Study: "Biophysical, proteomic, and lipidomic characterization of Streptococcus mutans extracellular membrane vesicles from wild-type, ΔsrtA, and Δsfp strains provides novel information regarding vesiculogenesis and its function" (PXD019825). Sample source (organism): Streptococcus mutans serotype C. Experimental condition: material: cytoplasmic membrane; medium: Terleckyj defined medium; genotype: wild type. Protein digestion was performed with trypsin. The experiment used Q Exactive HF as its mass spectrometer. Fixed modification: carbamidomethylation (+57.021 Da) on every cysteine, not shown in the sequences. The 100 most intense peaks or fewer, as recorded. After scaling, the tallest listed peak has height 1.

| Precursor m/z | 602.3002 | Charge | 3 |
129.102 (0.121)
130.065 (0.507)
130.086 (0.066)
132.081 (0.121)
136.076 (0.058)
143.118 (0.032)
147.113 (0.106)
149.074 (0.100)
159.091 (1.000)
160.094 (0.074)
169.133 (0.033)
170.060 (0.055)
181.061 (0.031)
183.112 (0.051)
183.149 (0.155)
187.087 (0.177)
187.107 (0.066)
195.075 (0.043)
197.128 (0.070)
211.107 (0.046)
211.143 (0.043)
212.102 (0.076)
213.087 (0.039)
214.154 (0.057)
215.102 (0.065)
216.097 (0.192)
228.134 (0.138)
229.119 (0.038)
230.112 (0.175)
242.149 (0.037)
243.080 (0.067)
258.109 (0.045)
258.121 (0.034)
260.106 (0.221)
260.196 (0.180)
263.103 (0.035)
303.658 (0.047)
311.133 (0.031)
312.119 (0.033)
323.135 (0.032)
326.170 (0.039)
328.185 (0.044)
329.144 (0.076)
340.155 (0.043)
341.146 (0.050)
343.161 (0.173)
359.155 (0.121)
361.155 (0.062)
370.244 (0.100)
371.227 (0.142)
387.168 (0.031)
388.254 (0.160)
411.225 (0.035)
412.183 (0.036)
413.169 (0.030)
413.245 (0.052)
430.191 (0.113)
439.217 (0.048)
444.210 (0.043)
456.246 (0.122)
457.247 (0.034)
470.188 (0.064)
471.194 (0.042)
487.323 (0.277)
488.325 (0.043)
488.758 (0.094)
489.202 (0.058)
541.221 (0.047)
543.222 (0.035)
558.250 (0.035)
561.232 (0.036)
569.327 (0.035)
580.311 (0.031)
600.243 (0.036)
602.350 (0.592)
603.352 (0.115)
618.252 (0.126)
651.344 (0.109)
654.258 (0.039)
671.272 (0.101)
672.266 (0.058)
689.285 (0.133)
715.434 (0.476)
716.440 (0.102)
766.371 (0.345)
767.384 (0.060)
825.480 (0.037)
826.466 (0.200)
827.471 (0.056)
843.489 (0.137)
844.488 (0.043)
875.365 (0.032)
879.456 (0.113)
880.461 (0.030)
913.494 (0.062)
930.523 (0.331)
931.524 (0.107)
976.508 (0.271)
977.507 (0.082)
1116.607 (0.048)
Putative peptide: MQTQEAWSQIDVQLK (confidence 99%)
Molecular formula: C78H125N21O26S
Cleavages seen: 11 of 14
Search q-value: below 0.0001
Neutral mass: 1803.879 Da
Order not shown by the fragments: M1-Q2, Q4-E5, I10-D11
Fragment annotation: 147.113 (y1), 260.196 (y2), 388.254 (y3), 487.323 (y4), 715.434 (y6), 843.489 (y7), 930.523 (y8), 1116.607 (y9), 260.106 (b2), 361.155 (b3), 618.252 (b5), 689.285 (b6), 875.365 (b7), 129.102 (y1-H2O), 130.086 (y1-NH3), 370.244 (y3-H2O), 371.227 (y3-NH3), 825.480 (y7-H2O), 826.466 (y7-NH3), 413.245 (y7-H2O 2+), 913.494 (y8-NH3), 243.080 (b2-NH3), 600.243 (b5-H2O), 672.266 (b6-NH3), 187.107 (int. DV-CO), 212.102 (int. QT-H2O), 214.154 (int. QI-CO), 215.102 (int. DV), 216.097 (int. SQ), 229.119 (int. ID), 230.112 (int. QT), 242.149 (int. QI), 258.109 (int. QE), 258.121 (int. AW), 311.133 (int. QEA-H2O), 328.185 (int. IDV), 329.144 (int. QEA), 341.146 (int. TQE-H2O), 343.161 (int. DVQ), 359.155 (int. TQE), 387.168 (int. EAW), 430.191 (int. TQEA), 444.210 (int. SQID), 456.246 (int. QIDV), 159.091 (immonium W), 160.094 (immonium W iso1), 457.247 (int. QIDV iso1), 488.325 (y4 iso1), 716.440 (y6 iso1), 827.471 (y7-NH3 iso1), 844.488 (y7 iso1), 931.524 (y8 iso1)
Likely interfering peptide: LNPIDALRYE, 2+, precursor 602.32. Ions: 228.134 (b2), 580.311 (y4), 651.344 (y5), 766.371 (y6), 879.456 (y7), 976.508 (y8)